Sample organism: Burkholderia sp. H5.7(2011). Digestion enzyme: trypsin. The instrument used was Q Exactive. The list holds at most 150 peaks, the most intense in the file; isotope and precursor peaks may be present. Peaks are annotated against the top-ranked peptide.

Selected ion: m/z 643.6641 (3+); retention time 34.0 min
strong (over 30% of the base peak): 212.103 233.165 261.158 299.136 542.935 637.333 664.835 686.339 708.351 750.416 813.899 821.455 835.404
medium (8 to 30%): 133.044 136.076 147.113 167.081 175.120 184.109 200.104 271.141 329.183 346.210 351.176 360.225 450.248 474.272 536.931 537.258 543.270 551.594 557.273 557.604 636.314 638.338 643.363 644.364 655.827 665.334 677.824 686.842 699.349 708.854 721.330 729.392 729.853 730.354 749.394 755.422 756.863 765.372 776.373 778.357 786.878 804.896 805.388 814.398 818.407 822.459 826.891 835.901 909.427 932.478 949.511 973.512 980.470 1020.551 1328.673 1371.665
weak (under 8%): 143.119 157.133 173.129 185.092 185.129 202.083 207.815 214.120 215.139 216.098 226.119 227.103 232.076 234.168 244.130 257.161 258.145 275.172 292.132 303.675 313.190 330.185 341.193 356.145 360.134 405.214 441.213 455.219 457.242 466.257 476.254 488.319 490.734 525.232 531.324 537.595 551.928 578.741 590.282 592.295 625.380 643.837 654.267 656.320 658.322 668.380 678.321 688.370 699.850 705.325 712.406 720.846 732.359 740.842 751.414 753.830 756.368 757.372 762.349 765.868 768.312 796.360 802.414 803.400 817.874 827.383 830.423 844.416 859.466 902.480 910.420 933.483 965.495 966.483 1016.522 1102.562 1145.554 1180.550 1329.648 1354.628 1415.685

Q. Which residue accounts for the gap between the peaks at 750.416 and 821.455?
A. Here the gap is 71.039, a match for alanine (A) with its residue mass of 71.037.

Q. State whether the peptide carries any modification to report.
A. The answer is yes: carbamidomethylation on C8.

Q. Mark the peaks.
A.
- 133.044: imm. C(cam)
- 136.076: imm. Y
- 147.113: y1
- 214.120: b2
- 257.161: y2-18
- 258.145: y2-17
- 271.141: internal-AQA
- 275.172: y2
- 313.190: internal-QAL
- 329.183: y3-17
- 346.210: y3
- 351.176: b3
- 360.134: internal-C[+57.0215]AQ
- 405.214: internal-LYQ
- 450.248: b4
- 455.219: b8^2+
- 457.242: y4-17
- 474.272: y4
- 476.254: internal-QALY
- 490.734: b9^2+
- 590.282: b11^2+
- 636.314: b6
- 637.333: y5
- 638.338: y5 isotope
- 749.394: b7
- 750.416: y6
- 751.414: y6 isotope
- 821.455: y7
- 822.459: y7 isotope
- 909.427: b8
- 932.478: y8-17
- 933.483: y8-17 isotope
- 949.511: y8
- 980.470: b9
- 1020.551: y9

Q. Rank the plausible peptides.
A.
1. VNHVGEIC[+57.0215]AQALYQAQK: 99%